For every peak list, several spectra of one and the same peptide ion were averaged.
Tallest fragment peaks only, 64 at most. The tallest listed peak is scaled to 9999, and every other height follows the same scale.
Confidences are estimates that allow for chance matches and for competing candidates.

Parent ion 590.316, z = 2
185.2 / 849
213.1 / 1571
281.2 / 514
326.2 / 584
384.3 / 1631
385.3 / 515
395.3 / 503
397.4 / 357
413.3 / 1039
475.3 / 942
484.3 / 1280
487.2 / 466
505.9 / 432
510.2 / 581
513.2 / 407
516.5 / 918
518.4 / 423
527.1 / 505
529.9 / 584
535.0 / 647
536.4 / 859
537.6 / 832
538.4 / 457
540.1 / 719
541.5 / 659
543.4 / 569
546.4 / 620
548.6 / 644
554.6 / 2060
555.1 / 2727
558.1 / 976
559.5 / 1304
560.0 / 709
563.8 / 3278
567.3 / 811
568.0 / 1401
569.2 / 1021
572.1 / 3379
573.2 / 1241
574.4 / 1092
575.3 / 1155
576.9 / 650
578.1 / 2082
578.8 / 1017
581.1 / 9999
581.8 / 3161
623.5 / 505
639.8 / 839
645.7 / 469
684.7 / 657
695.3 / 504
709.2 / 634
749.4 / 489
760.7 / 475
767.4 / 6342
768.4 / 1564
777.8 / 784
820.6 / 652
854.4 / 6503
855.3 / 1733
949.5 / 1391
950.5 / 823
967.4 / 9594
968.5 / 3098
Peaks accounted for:
| m/z | ion |
|---|---|
| 484.3 | y4 |
| 767.4 | y7 +PEG |
| 384.3 | y7++ |
| 854.4 | y8 +S |
| 967.4 | y9 +L |
| 213.1 | b2 +VL |
| 326.2 | b3 +L |
| 413.3 | b4 +S |
| 510.2 | b5 +P |
| 749.4 | y7-H2O |
| 949.5 | y9-H2O |
| 395.3 | b4-H2O |
| 185.2 | a2 |
| 581.1 | p-H2O++ |
| 768.4 | y7 13C |
| 855.3 | y8 13C |
| 968.5 | y9 13C |
Assignment: VLLSPEGSSYK
Assignment confidence: 99%
Alternatives: none
Modifications: none; Chemical formula: C53H86N12O18; Monoisotopic mass: 1178.6183 Da; Share of listed intensity explained: 51%; From protein: Uncharacterized acyltransferase C1718.04 (SPBC1718.04, Q9P7P0); Organism: Schizosaccharomyces pombe

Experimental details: The sample was prepared from Schizosaccharomyces pombe. Peptides were fragmented with CID. Expect fragment mass errors of up to 0.5 m/z.